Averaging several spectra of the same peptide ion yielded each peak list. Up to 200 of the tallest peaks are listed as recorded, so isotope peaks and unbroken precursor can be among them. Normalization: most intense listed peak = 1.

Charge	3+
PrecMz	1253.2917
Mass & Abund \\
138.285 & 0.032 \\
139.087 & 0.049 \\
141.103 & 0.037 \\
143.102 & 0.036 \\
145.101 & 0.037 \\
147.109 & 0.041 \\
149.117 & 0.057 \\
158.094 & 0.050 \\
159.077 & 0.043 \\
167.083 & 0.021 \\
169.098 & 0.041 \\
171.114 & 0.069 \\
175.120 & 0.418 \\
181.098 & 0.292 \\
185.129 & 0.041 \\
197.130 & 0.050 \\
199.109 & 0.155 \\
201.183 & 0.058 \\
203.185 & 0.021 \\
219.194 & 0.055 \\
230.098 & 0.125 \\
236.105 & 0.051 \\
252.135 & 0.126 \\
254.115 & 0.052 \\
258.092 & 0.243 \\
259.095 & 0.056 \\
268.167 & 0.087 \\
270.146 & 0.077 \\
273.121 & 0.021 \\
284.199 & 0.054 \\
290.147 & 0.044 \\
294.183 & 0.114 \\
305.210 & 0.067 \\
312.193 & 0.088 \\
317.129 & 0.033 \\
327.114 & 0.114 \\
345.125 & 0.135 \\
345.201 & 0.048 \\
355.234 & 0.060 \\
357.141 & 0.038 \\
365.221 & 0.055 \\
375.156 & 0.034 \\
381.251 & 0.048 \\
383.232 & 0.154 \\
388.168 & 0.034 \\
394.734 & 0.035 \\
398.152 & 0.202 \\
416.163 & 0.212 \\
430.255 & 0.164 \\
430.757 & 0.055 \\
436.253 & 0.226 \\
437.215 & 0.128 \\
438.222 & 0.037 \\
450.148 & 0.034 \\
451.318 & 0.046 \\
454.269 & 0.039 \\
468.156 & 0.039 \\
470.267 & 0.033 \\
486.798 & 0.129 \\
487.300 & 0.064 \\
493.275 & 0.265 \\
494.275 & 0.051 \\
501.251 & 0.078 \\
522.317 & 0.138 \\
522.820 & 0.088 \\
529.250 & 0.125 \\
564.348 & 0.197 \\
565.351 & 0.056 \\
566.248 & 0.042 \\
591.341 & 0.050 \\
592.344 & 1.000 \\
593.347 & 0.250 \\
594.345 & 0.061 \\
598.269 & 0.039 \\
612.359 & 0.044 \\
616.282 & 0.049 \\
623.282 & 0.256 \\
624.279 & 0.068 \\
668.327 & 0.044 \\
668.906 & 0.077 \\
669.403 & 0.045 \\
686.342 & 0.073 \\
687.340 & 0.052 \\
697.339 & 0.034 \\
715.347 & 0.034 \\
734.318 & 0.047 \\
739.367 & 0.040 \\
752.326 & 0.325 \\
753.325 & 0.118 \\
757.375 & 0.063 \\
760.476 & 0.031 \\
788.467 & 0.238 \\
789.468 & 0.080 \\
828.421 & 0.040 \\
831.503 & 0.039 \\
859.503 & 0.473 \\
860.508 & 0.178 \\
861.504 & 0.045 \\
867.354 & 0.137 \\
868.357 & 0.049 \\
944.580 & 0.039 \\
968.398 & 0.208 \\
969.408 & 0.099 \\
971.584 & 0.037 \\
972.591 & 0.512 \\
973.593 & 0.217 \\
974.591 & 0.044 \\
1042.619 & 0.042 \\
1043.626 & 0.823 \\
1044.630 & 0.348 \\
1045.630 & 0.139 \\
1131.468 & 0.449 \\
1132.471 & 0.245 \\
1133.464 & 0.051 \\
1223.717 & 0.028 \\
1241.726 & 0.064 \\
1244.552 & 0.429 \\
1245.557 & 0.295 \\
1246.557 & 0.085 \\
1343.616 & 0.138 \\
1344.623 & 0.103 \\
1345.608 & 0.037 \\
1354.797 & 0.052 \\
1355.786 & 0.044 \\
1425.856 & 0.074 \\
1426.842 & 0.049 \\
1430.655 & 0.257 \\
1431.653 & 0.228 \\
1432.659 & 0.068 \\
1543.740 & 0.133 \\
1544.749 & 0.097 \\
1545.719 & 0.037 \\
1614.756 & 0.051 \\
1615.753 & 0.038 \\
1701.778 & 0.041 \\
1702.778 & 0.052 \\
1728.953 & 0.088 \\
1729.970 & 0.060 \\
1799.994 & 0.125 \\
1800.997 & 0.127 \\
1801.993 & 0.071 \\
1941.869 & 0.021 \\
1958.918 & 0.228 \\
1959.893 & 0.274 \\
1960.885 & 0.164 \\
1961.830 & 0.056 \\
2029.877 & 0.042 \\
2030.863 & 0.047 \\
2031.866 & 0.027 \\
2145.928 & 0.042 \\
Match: [iTRAQ8plex]-MGVPVAIAPTIASTDAPC[Carbamidomethyl]SALSVIYTDEGEFDR, 99%
Modified residues: an iTRAQ 8-plex tag on the N-terminus and carbamidomethylation on C18
Explained intensity: 83%
Cleavages seen: 27 of 32
Protein: Glycerol dehydrogenase (gldA, P0A9S5)
Location: 107-139
Order not shown by the fragments: P4-V5, P9-T10, S13-D15, P17-C18
Fragment annotation:
  141.103 int AP-CO
  158.094 y1-NH3
  159.077 int AS
  169.098 int AP
  171.114 int VA
  175.120 y1
  181.098 int PT-H2O
  185.129 int AI
  197.130 int VP
  199.109 int PT
  230.098 int PC[Carbamidomethyl]-CO
  252.135 int APT-H2O
  258.092 int PC[Carbamidomethyl]
  259.095 int PC[Carbamidomethyl] iso1
  268.167 int PVA
  270.146 int APT
  273.121 y2-NH3
  284.199 int VAI
  290.147 y2
  294.183 int PTI-H2O
  305.210 whole tag
  312.193 int PTI
  327.114 int PC[Carbamidomethyl]S-H2O
  345.125 int PC[Carbamidomethyl]S
  355.234 int VAIA
  375.156 int ASTD
  381.251 int PVAI
  383.232 int IAPT
  416.163 int APC[Carbamidomethyl]S
  436.253 b1
  437.215 y3
  438.222 y3 iso1
  470.267 int PTIAS
  493.275 b2
  494.275 b2 iso1
  529.250 int PC[Carbamidomethyl]SAL
  564.348 a3
  565.351 a3 iso1
  566.248 y4
  592.344 b3
  593.347 b3 iso1
  594.345 b3 iso2
  616.282 int PC[Carbamidomethyl]SALS
  623.282 y5
  624.279 y5 iso1
  734.318 y6-H2O
  752.326 y6
  753.325 y6 iso1
  760.476 a5
  788.467 b5
  789.468 b5 iso1
  831.503 a6
  859.503 b6
  860.508 b6 iso1
  861.504 b6 iso2
  867.354 y7
  868.357 y7 iso1
  968.398 y8
  969.408 y8 iso1
  972.591 b7
  973.593 b7 iso1
  974.591 b7 iso2
  1043.626 b8
  1044.630 b8 iso1
  1045.630 b8 iso2
  1131.468 y9
  1132.471 y9 iso1
  1133.464 y9 iso2
  1223.717 b10-H2O
  1241.726 b10
  1244.552 y10
  1245.557 y10 iso1
  1246.557 y10 iso2
  1343.616 y11
  1344.623 y11 iso1
  1345.608 y11 iso2
  1354.797 b11
  1355.786 b11 iso1
  1425.856 b12
  1426.842 b12 iso1
  1430.655 y12
  1431.653 y12 iso1
  1432.659 y12 iso2
  1543.740 y13
  1544.749 y13 iso1
  1614.756 y14
  1615.753 y14 iso1
  1701.778 y15
  1702.778 y15 iso1
  1728.953 b15
  1729.970 b15 iso1
  1799.994 b16
  1800.997 b16 iso1
  1801.993 b16 iso2
  1941.869 y17-NH3
  1958.918 y17
  1959.893 y17 iso1
  1960.885 y17 iso2

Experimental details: Species of origin: Escherichia coli. Fragmentation was carried out by HCD.